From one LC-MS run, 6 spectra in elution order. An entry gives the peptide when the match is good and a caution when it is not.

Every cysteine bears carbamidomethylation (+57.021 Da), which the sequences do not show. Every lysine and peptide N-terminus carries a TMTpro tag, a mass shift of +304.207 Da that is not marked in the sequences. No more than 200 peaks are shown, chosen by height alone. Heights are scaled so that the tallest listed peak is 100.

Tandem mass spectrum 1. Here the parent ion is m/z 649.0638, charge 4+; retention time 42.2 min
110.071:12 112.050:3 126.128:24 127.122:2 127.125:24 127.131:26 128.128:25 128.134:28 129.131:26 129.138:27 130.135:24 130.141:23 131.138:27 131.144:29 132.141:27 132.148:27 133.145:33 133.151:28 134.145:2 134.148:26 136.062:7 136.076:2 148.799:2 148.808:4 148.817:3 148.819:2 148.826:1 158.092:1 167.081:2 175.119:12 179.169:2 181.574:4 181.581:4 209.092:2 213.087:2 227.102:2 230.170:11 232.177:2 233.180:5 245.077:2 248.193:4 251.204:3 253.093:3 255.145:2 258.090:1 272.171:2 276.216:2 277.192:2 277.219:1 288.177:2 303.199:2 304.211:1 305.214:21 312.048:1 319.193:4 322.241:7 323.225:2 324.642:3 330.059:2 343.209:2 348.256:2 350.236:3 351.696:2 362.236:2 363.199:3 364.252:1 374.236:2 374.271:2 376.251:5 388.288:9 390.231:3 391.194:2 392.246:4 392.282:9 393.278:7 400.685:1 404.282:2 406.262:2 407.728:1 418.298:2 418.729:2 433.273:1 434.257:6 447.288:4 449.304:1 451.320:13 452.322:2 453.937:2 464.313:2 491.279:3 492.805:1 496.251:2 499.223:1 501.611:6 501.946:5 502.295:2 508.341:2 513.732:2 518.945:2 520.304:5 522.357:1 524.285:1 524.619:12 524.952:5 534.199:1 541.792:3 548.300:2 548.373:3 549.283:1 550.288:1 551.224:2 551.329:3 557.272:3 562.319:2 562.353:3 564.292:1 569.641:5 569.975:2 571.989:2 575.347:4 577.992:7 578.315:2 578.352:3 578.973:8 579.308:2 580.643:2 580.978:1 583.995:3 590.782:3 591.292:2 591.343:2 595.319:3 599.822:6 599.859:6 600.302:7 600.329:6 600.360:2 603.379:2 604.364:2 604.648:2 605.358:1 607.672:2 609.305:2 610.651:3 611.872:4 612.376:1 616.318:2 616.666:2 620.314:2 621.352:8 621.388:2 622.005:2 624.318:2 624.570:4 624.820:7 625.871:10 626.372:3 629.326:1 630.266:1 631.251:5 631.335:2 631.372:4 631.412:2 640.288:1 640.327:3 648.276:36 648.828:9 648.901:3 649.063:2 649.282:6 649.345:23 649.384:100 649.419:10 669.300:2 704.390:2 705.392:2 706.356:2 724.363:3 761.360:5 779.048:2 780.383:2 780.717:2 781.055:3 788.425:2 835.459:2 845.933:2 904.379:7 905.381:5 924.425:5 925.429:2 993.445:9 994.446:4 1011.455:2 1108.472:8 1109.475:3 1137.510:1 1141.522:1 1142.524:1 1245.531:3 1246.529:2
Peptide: AAQENKHDS[Phospho]YIPCSER
Confidence: secure
Elemental formula: C94[13C]14H172N27[15N]4O38PS
Error: -1.1 ppm
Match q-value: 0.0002
Measured neutral mass: 2592.226 Da
Residues whose order the peaks leave open: N5-K6, H7-D8, S14-E15
Ion assignments: y1+ at 175.119; y3+ at 391.194; y4+ at 551.224; y5++ at 324.642; y6+ at 761.360; y7+ at 924.425; b1+ at 376.251; b2+ at 447.288; b3+ at 575.347; b4+ at 704.390; b6++ at 625.871; b8+++ at 501.611; b9+++ at 557.272; y1-NH3+ at 158.092; y4-NH3+ at 534.199; y5-H2O+ at 630.266; y5-NH3+ at 631.251; y8-H3PO4+ at 993.445; y9-H3PO4+ at 1108.472; y10-H3PO4+ at 1245.531; a1+ at 348.256; prec-H3PO4++++ at 624.570; prec++++ at 649.063; H immonium at 110.071; Y immonium at 136.076; intact tag at 305.214; reporter at 126.128; reporter at 127.122; reporter at 127.125; reporter at 127.131; reporter at 128.128; reporter at 128.134; reporter at 129.131; reporter at 129.138; reporter at 130.135; reporter at 130.141; reporter at 131.138; reporter at 131.144; reporter at 132.141; reporter at 132.148; reporter at 133.145; reporter at 133.151; reporter at 134.145; reporter at 134.148; b8+++ isotope at 501.946; prec-H3PO4++++ isotope at 624.820; b6++ isotope at 626.372; b4+ isotope at 705.392; y7+ isotope at 925.429; y8-H3PO4+ isotope at 994.446; y9-H3PO4+ isotope at 1109.475; y10-H3PO4+ isotope at 1246.529

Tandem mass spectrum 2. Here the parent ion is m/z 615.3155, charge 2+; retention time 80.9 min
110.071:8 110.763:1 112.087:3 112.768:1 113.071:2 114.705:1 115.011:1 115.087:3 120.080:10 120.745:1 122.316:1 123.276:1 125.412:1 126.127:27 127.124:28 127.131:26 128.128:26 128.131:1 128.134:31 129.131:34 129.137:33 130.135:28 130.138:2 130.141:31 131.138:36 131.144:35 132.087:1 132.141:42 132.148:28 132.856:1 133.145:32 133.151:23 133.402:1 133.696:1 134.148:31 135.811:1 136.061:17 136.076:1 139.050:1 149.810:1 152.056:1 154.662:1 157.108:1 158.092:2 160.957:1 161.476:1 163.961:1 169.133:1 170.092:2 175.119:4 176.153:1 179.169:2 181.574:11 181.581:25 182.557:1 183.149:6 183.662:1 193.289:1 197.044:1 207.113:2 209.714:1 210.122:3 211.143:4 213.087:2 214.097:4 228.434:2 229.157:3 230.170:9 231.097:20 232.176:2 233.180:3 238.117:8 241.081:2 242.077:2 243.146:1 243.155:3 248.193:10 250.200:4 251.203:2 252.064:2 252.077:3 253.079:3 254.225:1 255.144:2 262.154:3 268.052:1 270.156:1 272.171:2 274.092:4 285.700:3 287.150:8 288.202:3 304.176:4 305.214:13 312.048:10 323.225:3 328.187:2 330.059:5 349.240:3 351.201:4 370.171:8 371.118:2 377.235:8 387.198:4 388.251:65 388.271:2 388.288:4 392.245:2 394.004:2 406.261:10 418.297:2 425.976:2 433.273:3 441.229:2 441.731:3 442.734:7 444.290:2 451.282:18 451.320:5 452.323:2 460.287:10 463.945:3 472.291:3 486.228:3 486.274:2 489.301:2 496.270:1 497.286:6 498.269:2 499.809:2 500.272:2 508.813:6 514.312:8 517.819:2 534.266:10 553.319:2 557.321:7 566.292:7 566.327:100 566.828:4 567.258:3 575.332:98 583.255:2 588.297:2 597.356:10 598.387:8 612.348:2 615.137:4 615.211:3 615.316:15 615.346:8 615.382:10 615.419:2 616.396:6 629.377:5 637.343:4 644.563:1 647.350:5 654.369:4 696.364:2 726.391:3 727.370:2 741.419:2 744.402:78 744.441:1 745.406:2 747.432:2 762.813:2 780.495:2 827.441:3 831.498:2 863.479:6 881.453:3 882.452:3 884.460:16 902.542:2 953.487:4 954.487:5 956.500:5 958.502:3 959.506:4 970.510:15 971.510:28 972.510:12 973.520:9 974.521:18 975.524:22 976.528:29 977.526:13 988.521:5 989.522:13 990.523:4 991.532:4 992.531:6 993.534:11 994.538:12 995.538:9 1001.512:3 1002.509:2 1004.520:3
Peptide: T[Phospho]PIFRPD
Confidence: secure
Elemental formula: C47[13C]7H86N11[15N]2O17P
Error: -1.1 ppm
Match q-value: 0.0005
Measured neutral mass: 1228.616 Da
Residues whose order the peaks leave open: P6-D7
Ion assignments: y2+ at 231.097; y3+ at 387.198; y4+ at 534.266; y5+ at 647.350; y6+ at 744.402; b1+ at 486.228; b3+ at 696.364; b5++ at 500.272; y2-H2O+ at 213.087; y3-NH3+ at 370.171; y6-H2O+ at 726.391; y6-NH3+ at 727.370; b3-H3PO4+ at 598.387; b5-H3PO4++ at 451.282; b6-H3PO4++ at 499.809; prec-H3PO4++ at 566.327; prec++ at 615.316; internal-PIFR at 514.312; R-NH3 immonium at 112.087; F immonium at 120.080; intact tag at 305.214; reporter at 126.127; reporter at 127.124; reporter at 127.131; reporter at 128.128; reporter at 128.131; reporter at 128.134; reporter at 129.131; reporter at 129.137; reporter at 130.135; reporter at 130.138; reporter at 130.141; reporter at 131.138; reporter at 131.144; reporter at 132.141; reporter at 132.148; reporter at 133.145; reporter at 133.151; reporter at 134.148; prec-H3PO4++ isotope at 566.828; y6+ isotope at 745.406

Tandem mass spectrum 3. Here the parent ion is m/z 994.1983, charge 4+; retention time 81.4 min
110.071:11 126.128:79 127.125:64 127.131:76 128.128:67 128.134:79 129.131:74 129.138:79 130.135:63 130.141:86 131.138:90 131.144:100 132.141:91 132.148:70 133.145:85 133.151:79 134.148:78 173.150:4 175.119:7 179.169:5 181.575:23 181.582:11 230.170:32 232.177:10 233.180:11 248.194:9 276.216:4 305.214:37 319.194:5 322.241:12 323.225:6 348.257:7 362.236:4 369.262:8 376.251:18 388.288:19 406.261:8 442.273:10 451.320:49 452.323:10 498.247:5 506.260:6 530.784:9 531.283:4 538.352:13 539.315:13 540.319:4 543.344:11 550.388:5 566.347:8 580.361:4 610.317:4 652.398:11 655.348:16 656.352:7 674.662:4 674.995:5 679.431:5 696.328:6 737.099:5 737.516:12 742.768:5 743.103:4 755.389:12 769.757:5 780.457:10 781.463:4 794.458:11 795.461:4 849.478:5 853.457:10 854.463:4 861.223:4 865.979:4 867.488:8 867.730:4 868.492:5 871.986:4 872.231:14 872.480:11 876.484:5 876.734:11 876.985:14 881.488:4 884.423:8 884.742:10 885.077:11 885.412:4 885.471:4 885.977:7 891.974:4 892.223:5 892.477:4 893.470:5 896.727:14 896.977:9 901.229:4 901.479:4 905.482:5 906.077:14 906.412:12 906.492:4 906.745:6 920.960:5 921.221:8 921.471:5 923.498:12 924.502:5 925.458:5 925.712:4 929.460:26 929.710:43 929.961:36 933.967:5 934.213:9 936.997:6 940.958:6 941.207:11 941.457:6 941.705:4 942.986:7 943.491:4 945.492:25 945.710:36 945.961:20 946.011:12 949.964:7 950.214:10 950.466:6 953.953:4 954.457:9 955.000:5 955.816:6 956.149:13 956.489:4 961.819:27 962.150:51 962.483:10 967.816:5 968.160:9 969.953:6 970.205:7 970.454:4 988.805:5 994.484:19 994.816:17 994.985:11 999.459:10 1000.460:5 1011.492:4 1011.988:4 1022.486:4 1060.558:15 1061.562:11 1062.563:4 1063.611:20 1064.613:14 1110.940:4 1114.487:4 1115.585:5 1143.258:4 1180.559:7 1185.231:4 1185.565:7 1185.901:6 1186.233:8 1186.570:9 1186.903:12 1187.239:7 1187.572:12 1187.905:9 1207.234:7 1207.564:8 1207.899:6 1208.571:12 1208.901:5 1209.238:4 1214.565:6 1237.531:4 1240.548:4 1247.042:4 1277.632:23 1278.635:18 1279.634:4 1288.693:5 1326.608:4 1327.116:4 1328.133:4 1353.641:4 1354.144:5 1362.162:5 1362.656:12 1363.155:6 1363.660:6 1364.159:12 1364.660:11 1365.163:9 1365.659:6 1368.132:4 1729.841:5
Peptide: AYLQSIT[Phospho]PQGYS[Phospho]DSEERESM[Oxidation]PRDGESEK
Confidence: outside chance
Alternatives: AYLQSIT[Phospho]PQGYSDS[Phospho]EERESM[Oxidation]PRDGESEK, outside chance; AYLQSIT[Phospho]PQGYSDSEERES[Phospho]M[Oxidation]PRDGESEK, outside chance; AYLQSIT[Phospho]PQGY[Phospho]SDSEERESM[Oxidation]PRDGESEK, outside chance
The site of the modification is ambiguous.
Measured neutral mass: 3972.764 Da
Ion assignments, taking the likeliest candidate: y1+ at 451.320; y2+ at 580.361; y5+ at 853.457; b1+ at 376.251; b2+ at 539.315; b3+ at 652.398; b4+ at 780.457; b5+ at 867.488; b5-H2O+ at 849.478; b7-H3PO4+ at 1063.611; a1+ at 348.257; intact tag at 305.214; reporter at 126.128; reporter at 127.125; reporter at 127.131; reporter at 128.128; reporter at 128.134; reporter at 129.131; reporter at 129.138; reporter at 130.135; reporter at 130.141; reporter at 131.138; reporter at 131.144; reporter at 132.141; reporter at 132.148; reporter at 133.145; reporter at 133.151; reporter at 134.148; y1+ isotope at 452.323; b2+ isotope at 540.319; b4+ isotope at 781.463; y5+ isotope at 854.463; b5+ isotope at 868.492; b7-H3PO4+ isotope at 1064.613

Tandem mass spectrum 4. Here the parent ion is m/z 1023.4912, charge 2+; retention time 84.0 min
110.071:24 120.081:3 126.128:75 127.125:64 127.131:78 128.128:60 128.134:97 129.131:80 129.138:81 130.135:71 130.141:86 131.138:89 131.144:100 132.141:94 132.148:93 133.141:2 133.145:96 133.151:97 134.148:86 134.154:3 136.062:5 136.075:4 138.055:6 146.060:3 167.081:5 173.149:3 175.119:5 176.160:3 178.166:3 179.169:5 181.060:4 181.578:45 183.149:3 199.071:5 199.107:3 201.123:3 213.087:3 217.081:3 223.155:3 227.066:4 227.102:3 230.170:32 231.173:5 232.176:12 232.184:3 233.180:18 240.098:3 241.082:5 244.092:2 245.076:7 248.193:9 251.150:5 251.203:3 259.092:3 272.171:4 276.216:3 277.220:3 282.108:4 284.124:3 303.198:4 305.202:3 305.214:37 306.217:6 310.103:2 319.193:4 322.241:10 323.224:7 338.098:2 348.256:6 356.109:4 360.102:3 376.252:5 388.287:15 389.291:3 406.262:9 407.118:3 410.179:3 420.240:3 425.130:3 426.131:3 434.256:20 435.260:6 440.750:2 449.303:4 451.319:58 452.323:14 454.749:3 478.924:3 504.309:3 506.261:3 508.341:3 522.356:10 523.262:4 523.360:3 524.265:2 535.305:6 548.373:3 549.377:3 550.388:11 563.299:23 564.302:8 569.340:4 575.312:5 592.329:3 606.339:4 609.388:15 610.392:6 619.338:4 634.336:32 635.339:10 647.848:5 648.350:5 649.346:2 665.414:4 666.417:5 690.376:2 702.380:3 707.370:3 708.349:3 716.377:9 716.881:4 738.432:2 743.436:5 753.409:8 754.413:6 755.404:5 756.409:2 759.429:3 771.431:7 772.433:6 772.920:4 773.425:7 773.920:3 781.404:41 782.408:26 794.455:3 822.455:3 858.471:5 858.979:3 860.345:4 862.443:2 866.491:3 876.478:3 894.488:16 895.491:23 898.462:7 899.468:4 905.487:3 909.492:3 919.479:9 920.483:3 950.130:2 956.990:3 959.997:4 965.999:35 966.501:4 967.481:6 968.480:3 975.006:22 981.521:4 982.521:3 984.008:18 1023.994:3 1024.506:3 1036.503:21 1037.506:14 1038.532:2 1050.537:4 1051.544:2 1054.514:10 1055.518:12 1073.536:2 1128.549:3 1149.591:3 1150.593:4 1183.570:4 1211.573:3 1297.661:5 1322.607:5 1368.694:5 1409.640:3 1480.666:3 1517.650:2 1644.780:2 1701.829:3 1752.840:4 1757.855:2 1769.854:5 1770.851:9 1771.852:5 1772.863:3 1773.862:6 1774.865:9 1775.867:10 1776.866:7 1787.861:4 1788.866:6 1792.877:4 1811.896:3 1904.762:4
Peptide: EEAFISS[Phospho]CESAK
Confidence: probable
Elemental formula: C72[13C]14H139N16[15N]4O32PS
Error: +0.2 ppm
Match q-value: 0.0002
Measured neutral mass: 2044.968 Da
Residues whose order the peaks leave open: none
Ion assignments: y1+ at 451.319; y2+ at 522.356; y3+ at 609.388; y4+ at 738.432; y5+ at 898.462; b1+ at 434.256; b2+ at 563.299; b3+ at 634.336; b4+ at 781.404; b5+ at 894.488; b6+ at 981.521; y6-H3PO4+ at 967.481; y7-H3PO4+ at 1054.514; b5-H2O+ at 876.478; b7-H3PO4+ at 1050.537; a1+ at 406.262; a2+ at 535.305; a3+ at 606.339; a4+ at 753.409; a5+ at 866.491; F immonium at 120.081; intact tag at 305.214; reporter at 126.128; reporter at 127.125; reporter at 127.131; reporter at 128.128; reporter at 128.134; reporter at 129.131; reporter at 129.138; reporter at 130.135; reporter at 130.141; reporter at 131.138; reporter at 131.144; reporter at 132.141; reporter at 132.148; reporter at 133.141; reporter at 133.145; reporter at 133.151; reporter at 134.148; reporter at 134.154; intact tag isotope at 306.217; b1+ isotope at 435.260; y1+ isotope at 452.323; y2+ isotope at 523.360; b2+ isotope at 564.302; y3+ isotope at 610.392; b3+ isotope at 635.339; a4+ isotope at 754.413; b4+ isotope at 782.408; y5+ isotope at 899.468; y6-H3PO4+ isotope at 968.480; b6+ isotope at 982.521; b7-H3PO4+ isotope at 1051.544; y7-H3PO4+ isotope at 1055.518

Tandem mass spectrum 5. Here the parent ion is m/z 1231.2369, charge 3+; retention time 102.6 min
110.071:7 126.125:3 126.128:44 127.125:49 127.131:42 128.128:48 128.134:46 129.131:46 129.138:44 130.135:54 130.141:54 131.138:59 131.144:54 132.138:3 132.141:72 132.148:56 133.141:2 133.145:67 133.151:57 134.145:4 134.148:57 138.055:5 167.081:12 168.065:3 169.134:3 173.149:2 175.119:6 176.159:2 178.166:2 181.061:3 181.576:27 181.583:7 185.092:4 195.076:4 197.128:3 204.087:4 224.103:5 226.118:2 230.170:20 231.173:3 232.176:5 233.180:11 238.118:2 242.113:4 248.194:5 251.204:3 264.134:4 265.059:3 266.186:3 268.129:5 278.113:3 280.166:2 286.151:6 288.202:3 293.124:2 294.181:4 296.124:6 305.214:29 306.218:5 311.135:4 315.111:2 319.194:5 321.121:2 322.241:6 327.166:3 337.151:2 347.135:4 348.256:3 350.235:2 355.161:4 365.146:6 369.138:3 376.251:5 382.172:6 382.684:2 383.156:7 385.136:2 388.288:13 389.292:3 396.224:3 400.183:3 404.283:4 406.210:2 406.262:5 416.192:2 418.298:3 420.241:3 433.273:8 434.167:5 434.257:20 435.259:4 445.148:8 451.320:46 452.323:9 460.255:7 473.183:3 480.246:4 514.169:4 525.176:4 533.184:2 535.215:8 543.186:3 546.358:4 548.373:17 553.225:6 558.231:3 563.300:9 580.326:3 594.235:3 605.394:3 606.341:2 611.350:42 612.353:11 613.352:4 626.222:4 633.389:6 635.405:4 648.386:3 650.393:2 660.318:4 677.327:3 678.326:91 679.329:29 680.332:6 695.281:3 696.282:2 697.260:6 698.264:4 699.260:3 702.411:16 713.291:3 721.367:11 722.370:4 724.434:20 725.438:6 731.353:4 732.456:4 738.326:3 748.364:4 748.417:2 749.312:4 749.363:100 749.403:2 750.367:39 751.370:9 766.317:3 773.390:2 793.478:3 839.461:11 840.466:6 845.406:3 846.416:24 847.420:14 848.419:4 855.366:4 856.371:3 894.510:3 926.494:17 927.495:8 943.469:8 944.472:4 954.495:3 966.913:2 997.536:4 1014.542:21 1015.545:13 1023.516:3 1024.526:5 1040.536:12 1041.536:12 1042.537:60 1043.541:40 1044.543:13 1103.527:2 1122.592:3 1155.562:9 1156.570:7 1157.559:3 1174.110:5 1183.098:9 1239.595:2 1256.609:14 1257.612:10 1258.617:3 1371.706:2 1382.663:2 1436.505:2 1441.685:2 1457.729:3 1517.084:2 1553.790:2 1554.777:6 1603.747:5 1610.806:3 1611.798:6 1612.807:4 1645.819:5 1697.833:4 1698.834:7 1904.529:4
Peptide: EEDAPPVPS[Phospho]PTSCTAASGPSLTDNSDICK
Confidence: favoured
Alternatives: EEDAPPVPSPTS[Phospho]CTAASGPSLTDNSDICK, outside chance
The site of the modification is ambiguous.
Measured neutral mass: 3690.689 Da
Ion assignments, taking the likeliest candidate: y1+ at 451.320; y2+ at 611.350; y3+ at 724.434; y4+ at 839.461; y5+ at 926.494; y6+ at 1040.536; y7+ at 1155.562; y8+ at 1256.609; y11+ at 1553.790; y12+ at 1610.806; y13+ at 1697.833; b1+ at 434.257; b2+ at 563.300; b3+ at 678.326; b4+ at 749.363; b5+ at 846.416; b6+ at 943.469; b7+ at 1042.537; y6-NH3+ at 1023.516; y8-NH3+ at 1239.595; b3-H2O+ at 660.318; b4-H2O+ at 731.353; b7-H2O+ at 1024.526; a1+ at 406.262; a4+ at 721.367; a7+ at 1014.542; internal-PS-H2O at 167.081; internal-PV-CO at 169.134; internal-PS at 185.092; internal-PV at 197.128; internal-SGP-H2O at 224.103; internal-SGP at 242.113; internal-PS[Phospho] at 265.059; internal-PPV at 294.181; internal-PPVPS[Phospho] at 558.231; intact tag at 305.214; reporter at 126.125; reporter at 126.128; reporter at 127.125; reporter at 127.131; reporter at 128.128; reporter at 128.134; reporter at 129.131; reporter at 129.138; reporter at 130.135; reporter at 130.141; reporter at 131.138; reporter at 131.144; reporter at 132.138; reporter at 132.141; reporter at 132.148; reporter at 133.141; reporter at 133.145; reporter at 133.151; reporter at 134.145; reporter at 134.148; intact tag isotope at 306.218; b1+ isotope at 435.259; y1+ isotope at 452.323; y2+ isotope at 612.353; y2+ 2nd isotope at 613.352; b3+ isotope at 679.329; b3+ 2nd isotope at 680.332; a4+ isotope at 722.370; y3+ isotope at 725.438; b4+ isotope at 750.367; b4+ 2nd isotope at 751.370; y4+ isotope at 840.466; b5+ isotope at 847.420; b5+ 2nd isotope at 848.419; y5+ isotope at 927.495; b6+ isotope at 944.472; a7+ isotope at 1015.545; y6+ isotope at 1041.536; b7+ isotope at 1043.541; b7+ 2nd isotope at 1044.543; y7+ isotope at 1156.570; y8+ isotope at 1257.612; y8+ 2nd isotope at 1258.617; y12+ isotope at 1611.798; y12+ 2nd isotope at 1612.807; y13+ isotope at 1698.834

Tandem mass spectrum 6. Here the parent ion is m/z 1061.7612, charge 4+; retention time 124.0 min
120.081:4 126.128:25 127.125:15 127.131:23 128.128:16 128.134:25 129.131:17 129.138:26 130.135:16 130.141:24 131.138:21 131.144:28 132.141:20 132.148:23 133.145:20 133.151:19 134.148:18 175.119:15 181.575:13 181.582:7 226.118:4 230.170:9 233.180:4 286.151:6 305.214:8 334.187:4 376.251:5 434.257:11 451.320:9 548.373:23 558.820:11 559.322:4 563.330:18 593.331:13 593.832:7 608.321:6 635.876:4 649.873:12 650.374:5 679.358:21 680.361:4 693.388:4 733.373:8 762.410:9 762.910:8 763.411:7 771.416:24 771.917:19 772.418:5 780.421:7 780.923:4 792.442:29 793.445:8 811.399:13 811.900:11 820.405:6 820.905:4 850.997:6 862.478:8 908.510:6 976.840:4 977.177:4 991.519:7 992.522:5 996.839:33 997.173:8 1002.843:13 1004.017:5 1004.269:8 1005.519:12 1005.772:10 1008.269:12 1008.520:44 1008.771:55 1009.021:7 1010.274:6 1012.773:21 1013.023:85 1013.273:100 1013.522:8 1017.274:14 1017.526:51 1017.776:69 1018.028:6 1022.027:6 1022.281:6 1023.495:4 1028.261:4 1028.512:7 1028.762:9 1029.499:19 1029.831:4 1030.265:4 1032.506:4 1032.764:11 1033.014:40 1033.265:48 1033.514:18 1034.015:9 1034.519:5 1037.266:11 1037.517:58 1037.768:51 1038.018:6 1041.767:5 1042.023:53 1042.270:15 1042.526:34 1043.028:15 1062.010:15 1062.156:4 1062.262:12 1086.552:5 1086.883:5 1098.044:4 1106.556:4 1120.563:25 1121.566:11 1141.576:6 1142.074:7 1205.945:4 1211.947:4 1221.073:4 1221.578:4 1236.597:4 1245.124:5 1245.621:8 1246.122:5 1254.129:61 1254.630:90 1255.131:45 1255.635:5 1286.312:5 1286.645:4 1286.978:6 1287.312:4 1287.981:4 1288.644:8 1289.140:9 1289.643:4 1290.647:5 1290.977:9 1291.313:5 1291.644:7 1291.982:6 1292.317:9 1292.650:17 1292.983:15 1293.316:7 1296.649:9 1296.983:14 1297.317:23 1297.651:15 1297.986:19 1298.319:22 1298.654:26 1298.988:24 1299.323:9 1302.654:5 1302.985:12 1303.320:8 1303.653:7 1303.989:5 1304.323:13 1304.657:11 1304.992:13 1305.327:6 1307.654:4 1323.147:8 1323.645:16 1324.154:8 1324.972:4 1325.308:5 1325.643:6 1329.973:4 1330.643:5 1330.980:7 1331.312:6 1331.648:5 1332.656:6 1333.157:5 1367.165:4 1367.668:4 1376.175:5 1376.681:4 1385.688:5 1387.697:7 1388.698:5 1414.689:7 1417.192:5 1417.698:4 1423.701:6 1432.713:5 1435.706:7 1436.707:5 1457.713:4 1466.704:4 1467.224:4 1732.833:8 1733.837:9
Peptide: ESSAIPARS[Phospho]LSSS[Phospho]PQAQPPRPAELSDEEVAELFQR
Confidence: probable
Elemental formula: C169[13C]7H286N48[15N]2O67P2
Error: -0.1 ppm
Measured neutral mass: 4243.016 Da
Residues whose order the peaks leave open: P6-R8, S9-S13, P14-Q15, A16-Q17, P18-R20, P21-E23, L24-D26, V29-E31, L32-Q34
Ion assignments: y1+ at 175.119; y4+ at 563.330; y7+ at 862.478; y8+ at 991.519; y9+ at 1120.563; y12+ at 1435.706; y15+ at 1732.833; y18++ at 1042.023; y20++ at 1141.576; y22++ at 1254.129; b1+ at 434.257; b3+ at 608.321; b4+ at 679.358; b5+ at 792.442; b8++ at 558.820; y2-NH3+ at 286.151; y18-H2O++ at 1033.014; y22-H2O++ at 1245.124; y23-H3PO4++ at 1288.644; b9-H3PO4++ at 593.331; b10-H3PO4++ at 649.873; b11-H3PO4++ at 693.388; b11-H2O++ at 733.373; b13-H3PO4++ at 820.405; b17-H3PO4++ at 1032.506; prec-H3PO4++++ at 1037.266; F immonium at 120.081; intact tag at 305.214; reporter at 126.128; reporter at 127.125; reporter at 127.131; reporter at 128.128; reporter at 128.134; reporter at 129.131; reporter at 129.138; reporter at 130.135; reporter at 130.141; reporter at 131.138; reporter at 131.144; reporter at 132.141; reporter at 132.148; reporter at 133.145; reporter at 133.151; reporter at 134.148; b8++ isotope at 559.322; b9-H3PO4++ isotope at 593.832; b10-H3PO4++ isotope at 650.374; b4+ isotope at 680.361; b5+ isotope at 793.445; b13-H3PO4++ isotope at 820.905; y8+ isotope at 992.522; y18-H2O++ isotope at 1033.514; y18-H2O++ 2nd isotope at 1034.015; y18-H2O++ 3rd isotope at 1034.519; y18++ isotope at 1042.526; y18++ 2nd isotope at 1043.028; y9+ isotope at 1121.566; y20++ isotope at 1142.074; y22-H2O++ isotope at 1245.621; y22-H2O++ 2nd isotope at 1246.122; y22++ isotope at 1254.630; y22++ 2nd isotope at 1255.131; y22++ 3rd isotope at 1255.635; y23-H3PO4++ isotope at 1289.140; y23-H3PO4++ 2nd isotope at 1289.643; y12+ isotope at 1436.707; y15+ isotope at 1733.837

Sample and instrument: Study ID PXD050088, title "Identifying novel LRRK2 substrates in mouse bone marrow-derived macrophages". Sample organism: Mus musculus. The study asks how the Parkinson's disease-linked LRRK2 G2019S variant, and a kinase-dead D1994A mutant, change LRRK2 substrate phosphorylation in mouse bone marrow-derived macrophages after lysosomal damage. Wild-type and mutant macrophages, untreated or treated with LLOMe, were compared by TMTpro 16-plex proteomics and phosphoproteomics with four replicates per condition. Proteolysis: trypsin. Acquired on Orbitrap Eclipse with HCD.